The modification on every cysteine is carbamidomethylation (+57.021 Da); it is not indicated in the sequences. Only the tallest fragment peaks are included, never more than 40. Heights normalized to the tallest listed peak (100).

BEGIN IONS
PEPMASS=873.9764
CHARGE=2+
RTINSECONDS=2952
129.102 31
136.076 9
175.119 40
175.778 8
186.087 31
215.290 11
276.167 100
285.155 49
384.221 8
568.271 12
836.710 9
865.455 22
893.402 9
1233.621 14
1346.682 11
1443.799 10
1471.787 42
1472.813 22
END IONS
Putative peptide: ANVVINLIGREYETR
Posterior probability: 90%
Also possible: none found
Chemical formula: C76H127N23O24; Calculated mass: 1745.9424 Da; Precursor error: -2.4 ppm; Observed mass: 1745.938 Da; Stretches of unproven order: A1-N2, I5-E11, Y12-E13
Marked peaks:
* 276.167 = y2
* 285.155 = b3
* 1471.787 = b13
* 175.119 = y1
* 186.087 = b2
* 865.455 = prec-NH3++
* 1233.621 = y10-NH3
* 568.271 = y4
* 1443.799 = a13
* 893.402 = y7-NH3
* 136.076 = immonium Y
* 384.221 = b4

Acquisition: Proteolysis: trypsin. Spectrometer: Q Exactive HF.